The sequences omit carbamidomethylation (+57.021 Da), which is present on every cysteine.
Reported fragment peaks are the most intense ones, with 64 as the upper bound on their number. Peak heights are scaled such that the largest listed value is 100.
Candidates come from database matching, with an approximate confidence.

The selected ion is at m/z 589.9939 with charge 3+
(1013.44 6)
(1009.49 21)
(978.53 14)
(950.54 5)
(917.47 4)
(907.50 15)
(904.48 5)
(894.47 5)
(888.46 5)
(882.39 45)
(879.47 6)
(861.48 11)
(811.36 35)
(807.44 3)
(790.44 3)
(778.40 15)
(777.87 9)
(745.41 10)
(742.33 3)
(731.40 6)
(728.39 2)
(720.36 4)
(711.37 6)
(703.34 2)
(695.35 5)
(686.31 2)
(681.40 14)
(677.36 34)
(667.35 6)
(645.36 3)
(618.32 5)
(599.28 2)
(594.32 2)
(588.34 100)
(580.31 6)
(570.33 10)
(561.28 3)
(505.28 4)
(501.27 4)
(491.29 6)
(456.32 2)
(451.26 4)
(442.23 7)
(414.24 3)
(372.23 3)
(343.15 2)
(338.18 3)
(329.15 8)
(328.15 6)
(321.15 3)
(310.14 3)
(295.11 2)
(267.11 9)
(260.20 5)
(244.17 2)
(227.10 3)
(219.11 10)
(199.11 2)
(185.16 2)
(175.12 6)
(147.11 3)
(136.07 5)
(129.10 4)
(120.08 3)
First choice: VLTRPNPEALPEIYR - 99%
Mods: none
Molecular formula: C80H130N22O23
Theoretical neutral mass: 1766.9679 Da
Backbone bonds with an ion: 8 of 14
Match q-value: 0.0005
Residues the ladder does not order: V1-N6, P7-E8
Peak annotations:
(1013.44 6) = ?
(1009.49 21) = ?
(978.53 14) = b9
(950.54 5) = a9
(917.47 4) = ?
(907.50 15) = b8
(904.48 5) = ?
(894.47 5) = ?
(888.46 5) = ?
(882.39 45) = ?
(879.47 6) = ?
(861.48 11) = y7
(811.36 35) = ?
(807.44 3) = ?
(790.44 3) = y6
(778.40 15) = ?
(777.87 9) = ?
(745.41 10) = ?
(742.33 3) = ?
(731.40 6) = ?
(728.39 2) = ?
(720.36 4) = ?
(711.37 6) = ?
(703.34 2) = ?
(695.35 5) = ?
(686.31 2) = ?
(681.40 14) = b6
(677.36 34) = y5
(667.35 6) = ?
(645.36 3) = ?
(618.32 5) = ?
(599.28 2) = ?
(594.32 2) = ?
(588.34 100) = ?
(580.31 6) = y4
(570.33 10) = ?
(561.28 3) = ?
(505.28 4) = ?
(501.27 4) = ?
(491.29 6) = ?
(456.32 2) = ?
(451.26 4) = y3
(442.23 7) = ?
(414.24 3) = ?
(372.23 3) = ?
(343.15 2) = ?
(338.18 3) = y2
(329.15 8) = ?
(328.15 6) = ?
(321.15 3) = y2-NH3
(310.14 3) = ?
(295.11 2) = ?
(267.11 9) = ?
(260.20 5) = ?
(244.17 2) = ?
(227.10 3) = ?
(219.11 10) = ?
(199.11 2) = ?
(185.16 2) = a2
(175.12 6) = y1
(147.11 3) = ?
(136.07 5) = imm. Y
(129.10 4) = ?
(120.08 3) = ?

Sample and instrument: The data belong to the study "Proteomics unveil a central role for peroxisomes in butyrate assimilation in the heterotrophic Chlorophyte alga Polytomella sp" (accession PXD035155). The sample analysed here came from Polytomella sp. SAG 198.80. Sample conditions: strain: SAG 198.80; material: cells; medium: HAP medium with acetate (1 gC/L); time: exponential growth phase. Proteins were cut into peptides with trypsin. MS used: Q Exactive HF.